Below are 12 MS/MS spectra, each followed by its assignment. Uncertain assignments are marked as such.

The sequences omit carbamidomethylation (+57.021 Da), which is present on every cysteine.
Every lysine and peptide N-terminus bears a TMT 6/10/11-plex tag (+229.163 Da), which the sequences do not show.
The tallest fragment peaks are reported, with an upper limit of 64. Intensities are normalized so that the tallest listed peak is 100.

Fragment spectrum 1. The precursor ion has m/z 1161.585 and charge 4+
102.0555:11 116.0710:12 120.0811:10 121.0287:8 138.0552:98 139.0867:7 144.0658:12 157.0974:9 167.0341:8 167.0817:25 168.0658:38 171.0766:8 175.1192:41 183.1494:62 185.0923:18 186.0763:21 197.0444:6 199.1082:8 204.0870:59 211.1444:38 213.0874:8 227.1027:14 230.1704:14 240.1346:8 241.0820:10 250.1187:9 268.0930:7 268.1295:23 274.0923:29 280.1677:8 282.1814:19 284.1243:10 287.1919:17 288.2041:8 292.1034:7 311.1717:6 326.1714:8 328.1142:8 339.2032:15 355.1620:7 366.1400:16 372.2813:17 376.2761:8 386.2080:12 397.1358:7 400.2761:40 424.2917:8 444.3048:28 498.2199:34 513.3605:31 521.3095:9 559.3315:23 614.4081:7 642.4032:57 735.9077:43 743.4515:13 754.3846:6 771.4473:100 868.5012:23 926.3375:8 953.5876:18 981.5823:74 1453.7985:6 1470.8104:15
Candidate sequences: not identified
Observed mass: 4642.311 Da

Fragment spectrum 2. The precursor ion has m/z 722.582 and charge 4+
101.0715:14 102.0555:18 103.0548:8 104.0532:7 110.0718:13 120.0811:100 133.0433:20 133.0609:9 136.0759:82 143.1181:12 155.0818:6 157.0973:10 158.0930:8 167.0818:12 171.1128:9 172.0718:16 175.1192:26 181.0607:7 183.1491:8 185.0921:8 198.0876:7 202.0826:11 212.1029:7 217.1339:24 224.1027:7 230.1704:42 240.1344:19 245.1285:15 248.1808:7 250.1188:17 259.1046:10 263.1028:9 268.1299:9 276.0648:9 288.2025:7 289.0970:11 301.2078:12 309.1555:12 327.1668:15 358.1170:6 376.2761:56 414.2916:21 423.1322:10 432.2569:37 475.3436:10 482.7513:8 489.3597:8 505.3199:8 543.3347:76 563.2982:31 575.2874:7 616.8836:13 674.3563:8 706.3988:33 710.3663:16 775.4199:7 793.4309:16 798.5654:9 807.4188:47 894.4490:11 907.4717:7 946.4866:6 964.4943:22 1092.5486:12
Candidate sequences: unassigned
Observed mass: 2886.299 Da

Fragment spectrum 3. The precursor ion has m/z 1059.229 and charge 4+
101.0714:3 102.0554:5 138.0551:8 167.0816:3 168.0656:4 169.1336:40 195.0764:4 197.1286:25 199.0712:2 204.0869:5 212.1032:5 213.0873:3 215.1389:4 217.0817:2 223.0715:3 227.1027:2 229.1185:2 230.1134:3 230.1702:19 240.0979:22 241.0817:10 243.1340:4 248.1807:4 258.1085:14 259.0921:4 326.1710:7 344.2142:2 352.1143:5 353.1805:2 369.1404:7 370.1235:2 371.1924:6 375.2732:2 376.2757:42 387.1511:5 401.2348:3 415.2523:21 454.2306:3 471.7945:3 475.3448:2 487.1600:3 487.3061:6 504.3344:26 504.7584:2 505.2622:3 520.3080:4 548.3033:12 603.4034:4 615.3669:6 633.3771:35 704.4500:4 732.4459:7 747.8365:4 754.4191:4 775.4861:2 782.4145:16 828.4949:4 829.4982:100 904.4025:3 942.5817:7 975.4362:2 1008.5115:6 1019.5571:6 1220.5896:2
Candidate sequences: no confident match
Observed mass: 4232.887 Da

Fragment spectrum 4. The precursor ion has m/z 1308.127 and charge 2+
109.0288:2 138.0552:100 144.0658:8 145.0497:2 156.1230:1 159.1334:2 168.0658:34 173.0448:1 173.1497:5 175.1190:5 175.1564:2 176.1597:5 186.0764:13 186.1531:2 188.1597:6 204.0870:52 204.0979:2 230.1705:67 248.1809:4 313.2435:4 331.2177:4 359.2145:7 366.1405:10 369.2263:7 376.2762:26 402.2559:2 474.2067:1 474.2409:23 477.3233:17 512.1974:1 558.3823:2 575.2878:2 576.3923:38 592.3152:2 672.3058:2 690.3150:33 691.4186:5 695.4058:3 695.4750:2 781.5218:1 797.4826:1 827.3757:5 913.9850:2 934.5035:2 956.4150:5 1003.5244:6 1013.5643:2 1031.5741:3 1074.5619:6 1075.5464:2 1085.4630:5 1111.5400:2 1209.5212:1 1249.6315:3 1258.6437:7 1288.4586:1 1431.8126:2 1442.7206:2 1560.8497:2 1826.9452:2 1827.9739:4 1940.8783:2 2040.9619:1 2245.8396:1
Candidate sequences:
1) EDTDHEEKAS[Phospho]NEDVTK selected as M+1 (prob. 99%)
Elemental formula: C97[13C]12H176N24[15N]3O44P
Monoisotopic mass: 2613.2416 Da
From protein: PC4 and SFRS1-interacting protein (PSIP1, O75475)
Observed mass: 2614.239 Da (M+1 peak)
Explained peaks: 230.17: tag ion; 331.22: a1; 359.21: b1; 376.28: y1; 474.24: b2; 477.32: y2; 558.38: y3-H2O; 575.29: b3; 576.39: y3; 672.31: b4-H2O; 690.32: b4; 691.42: y4; 827.38: b5; 913.99: y12-H3PO4 2+; 934.50: y6; 956.42: b6; 1003.52: y7-H3PO4; 1074.56: y8-H3PO4; 1085.46: b7; 1258.64: prec-H3PO4 2+; 1431.81: y9-H3PO4; 1442.72: b8; 1560.85: y10-H3PO4; 1940.88: b13-H3PO4

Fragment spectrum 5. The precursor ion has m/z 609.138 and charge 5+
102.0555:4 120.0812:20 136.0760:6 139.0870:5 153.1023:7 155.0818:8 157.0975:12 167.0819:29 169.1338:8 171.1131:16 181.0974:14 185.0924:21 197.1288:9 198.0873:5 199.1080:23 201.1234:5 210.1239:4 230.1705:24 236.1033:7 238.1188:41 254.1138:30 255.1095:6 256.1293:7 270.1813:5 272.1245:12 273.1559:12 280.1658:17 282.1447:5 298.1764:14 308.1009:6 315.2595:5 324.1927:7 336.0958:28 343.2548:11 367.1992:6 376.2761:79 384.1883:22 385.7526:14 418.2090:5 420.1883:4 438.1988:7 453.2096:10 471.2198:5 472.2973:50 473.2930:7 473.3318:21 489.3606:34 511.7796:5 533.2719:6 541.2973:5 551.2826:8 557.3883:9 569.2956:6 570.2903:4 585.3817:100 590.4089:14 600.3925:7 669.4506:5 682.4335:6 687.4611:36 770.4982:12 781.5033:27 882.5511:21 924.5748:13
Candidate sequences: no peptide assigned
Observed mass: 3040.654 Da

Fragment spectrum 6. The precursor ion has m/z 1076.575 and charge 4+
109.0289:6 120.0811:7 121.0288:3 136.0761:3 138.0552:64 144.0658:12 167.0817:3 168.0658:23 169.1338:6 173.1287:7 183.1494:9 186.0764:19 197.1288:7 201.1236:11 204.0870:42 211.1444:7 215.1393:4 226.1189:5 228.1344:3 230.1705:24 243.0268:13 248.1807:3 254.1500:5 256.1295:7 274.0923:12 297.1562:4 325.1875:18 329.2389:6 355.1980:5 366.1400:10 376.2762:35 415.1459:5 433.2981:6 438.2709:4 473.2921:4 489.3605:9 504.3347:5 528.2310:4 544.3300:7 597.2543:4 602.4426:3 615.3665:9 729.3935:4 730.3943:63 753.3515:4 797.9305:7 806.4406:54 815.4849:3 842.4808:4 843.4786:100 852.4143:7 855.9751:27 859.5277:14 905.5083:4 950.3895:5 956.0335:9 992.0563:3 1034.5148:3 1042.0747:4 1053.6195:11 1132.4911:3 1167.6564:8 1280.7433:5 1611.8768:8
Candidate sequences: not identified
Observed mass: 4302.271 Da

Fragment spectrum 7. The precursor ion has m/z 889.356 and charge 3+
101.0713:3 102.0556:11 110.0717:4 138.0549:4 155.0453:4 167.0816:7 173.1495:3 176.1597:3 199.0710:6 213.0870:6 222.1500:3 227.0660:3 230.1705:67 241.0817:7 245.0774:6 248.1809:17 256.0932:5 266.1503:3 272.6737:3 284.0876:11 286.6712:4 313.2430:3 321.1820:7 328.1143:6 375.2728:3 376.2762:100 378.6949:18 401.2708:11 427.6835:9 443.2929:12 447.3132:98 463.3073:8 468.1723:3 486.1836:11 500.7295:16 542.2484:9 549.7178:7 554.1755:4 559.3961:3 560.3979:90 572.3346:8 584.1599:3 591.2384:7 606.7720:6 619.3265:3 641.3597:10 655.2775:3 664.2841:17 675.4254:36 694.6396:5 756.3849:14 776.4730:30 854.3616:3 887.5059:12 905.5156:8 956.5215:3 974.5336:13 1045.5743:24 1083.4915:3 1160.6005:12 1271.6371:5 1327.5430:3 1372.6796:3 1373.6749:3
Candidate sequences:
1) GRES[Phospho]DEDT[Phospho]EDAS[Phospho]ETDLAK (prob. 99%)
Elemental formula: C92[13C]8H165N24[15N]2O52P3
Monoisotopic mass: 2665.0488 Da
From protein: Sin3 histone deacetylase corepressor complex component SDS3 (SUDS3, Q9H7L9)
Observed mass: 2665.046 Da
Explained peaks: 102.06: Imm-E; 222.15: b2 2+; 227.07: internal DE-H2O; 230.17: tag ion; 245.08: internal DE; 286.67: b3 2+; 321.18: b4-H3PO4 2+; 376.28: y1; 378.69: b5-H3PO4 2+; 427.68: b5 2+; 443.29: b2; 447.31: y2; 500.73: b7-H3PO4 2+; 549.72: b7 2+; 560.40: y3; 572.33: b3; 591.24: b8-H3PO4 2+; 641.36: b4-H3PO4; 675.43: y4; 756.38: b5-H3PO4; 776.47: y5; 854.36: b5; 887.51: y6-H2O; 905.52: y6; 974.53: y7-H3PO4; 1045.57: y8-H3PO4; 1160.60: y9-H3PO4

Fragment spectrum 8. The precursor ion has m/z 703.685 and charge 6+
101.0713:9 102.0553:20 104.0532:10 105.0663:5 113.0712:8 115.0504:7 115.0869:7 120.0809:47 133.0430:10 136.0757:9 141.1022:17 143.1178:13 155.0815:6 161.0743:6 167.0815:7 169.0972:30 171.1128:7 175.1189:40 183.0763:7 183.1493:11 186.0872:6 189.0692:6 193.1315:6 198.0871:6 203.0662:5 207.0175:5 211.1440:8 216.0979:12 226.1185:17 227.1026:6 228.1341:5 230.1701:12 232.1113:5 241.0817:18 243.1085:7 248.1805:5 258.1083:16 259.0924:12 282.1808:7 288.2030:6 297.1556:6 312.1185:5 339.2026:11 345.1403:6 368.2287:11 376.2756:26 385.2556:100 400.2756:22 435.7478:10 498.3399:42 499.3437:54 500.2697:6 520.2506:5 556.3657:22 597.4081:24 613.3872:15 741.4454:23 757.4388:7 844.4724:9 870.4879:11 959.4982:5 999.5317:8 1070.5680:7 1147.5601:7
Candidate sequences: no reliable match
Observed mass: 4216.066 Da

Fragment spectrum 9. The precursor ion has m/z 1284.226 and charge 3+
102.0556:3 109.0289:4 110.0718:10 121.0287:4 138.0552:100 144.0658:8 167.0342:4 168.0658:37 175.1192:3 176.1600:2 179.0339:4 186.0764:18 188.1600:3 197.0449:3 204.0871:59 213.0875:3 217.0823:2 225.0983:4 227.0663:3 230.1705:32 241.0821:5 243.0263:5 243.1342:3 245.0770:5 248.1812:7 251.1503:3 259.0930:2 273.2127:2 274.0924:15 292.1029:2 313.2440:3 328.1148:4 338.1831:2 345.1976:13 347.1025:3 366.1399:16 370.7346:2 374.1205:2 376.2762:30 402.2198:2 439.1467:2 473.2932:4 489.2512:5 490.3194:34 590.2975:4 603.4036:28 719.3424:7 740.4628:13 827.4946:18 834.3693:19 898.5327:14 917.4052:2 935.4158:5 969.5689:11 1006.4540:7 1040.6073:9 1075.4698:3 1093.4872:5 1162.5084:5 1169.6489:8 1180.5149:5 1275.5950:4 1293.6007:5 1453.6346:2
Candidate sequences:
1) DGSTEDTASSLCGEEDT[Phospho]EDEELEAAASHLNK selected as M+2 (prob. 98%)
Elemental formula: C146[13C]8H245N38[15N]2O70PS
Monoisotopic mass: 3847.6509 Da
From protein: Transcription factor IIIB 90 kDa subunit (BRF1, Q92994)
Observed mass: 3849.656 Da (M+2 peak)
Explained peaks: 102.06: Imm-E; 110.07: Imm-H; 217.08: internal DT; 225.10: internal SH; 227.07: internal ED-H2O; 230.17: tag ion; 241.08: internal EE-H2O; 243.13: internal EL; 245.08: internal ED; 251.15: internal HL; 259.09: internal EE; 338.18: internal SHL; 345.20: b1; 347.10: internal CGE; 370.73: y4 2+; 374.12: internal EED; 376.28: y1; 402.22: b2; 473.29: y2-NH3; 489.25: b3; 490.32: y2; 590.30: b4; 603.40: y3; 719.34: b5; 740.46: y4; 827.49: y5; 834.37: b6; 898.53: y6; 917.41: b7-H2O; 935.42: b7; 969.57: y7; 1006.45: b8; 1040.61: y8; 1075.47: b9-H2O; 1093.49: b9; 1162.51: b10-H2O; 1169.65: y9; 1180.51: b10; 1275.60: b11-H2O; 1293.60: b11; 1453.63: b12

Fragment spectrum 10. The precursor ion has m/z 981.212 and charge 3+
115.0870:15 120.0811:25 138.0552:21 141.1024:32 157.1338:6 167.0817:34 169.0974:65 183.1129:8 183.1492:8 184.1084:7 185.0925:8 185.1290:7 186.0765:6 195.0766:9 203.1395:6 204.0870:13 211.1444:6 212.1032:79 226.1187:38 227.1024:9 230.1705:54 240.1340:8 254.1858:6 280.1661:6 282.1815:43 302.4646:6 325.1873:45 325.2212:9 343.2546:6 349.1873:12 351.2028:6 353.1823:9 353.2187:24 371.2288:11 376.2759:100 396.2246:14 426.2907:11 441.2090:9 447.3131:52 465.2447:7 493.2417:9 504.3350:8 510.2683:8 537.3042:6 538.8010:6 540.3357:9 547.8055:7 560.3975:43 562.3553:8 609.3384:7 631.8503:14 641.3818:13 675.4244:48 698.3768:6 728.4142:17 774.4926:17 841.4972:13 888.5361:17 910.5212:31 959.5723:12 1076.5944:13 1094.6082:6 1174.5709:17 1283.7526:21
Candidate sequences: unassigned
Observed mass: 2940.614 Da

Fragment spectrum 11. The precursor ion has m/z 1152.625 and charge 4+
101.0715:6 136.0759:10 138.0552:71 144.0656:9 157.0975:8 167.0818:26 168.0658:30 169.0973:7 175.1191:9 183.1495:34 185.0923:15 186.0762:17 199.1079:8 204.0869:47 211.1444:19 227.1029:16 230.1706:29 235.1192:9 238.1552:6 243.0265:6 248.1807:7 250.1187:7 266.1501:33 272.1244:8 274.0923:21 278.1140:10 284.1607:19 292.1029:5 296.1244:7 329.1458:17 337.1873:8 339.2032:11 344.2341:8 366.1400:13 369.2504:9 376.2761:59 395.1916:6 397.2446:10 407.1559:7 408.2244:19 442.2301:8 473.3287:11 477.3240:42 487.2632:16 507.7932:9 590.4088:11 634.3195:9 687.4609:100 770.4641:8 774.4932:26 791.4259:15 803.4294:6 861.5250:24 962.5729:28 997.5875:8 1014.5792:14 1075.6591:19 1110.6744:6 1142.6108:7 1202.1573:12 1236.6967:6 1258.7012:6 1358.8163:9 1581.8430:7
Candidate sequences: no peptide assigned
Observed mass: 4606.471 Da

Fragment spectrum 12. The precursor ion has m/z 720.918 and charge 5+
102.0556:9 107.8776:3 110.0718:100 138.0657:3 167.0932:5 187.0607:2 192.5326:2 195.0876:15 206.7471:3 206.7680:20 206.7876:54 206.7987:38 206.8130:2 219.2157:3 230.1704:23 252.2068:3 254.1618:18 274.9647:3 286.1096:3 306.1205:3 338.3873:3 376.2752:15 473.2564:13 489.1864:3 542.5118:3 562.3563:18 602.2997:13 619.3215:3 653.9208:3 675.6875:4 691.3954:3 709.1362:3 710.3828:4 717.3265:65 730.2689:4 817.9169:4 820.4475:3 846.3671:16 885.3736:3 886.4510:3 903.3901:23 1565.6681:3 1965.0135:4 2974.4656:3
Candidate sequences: no reliable match
Observed mass: 3599.554 Da

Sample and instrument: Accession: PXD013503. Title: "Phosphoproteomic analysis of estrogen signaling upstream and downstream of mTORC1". The sample material stems from Homo sapiens. The data come from Q Exactive.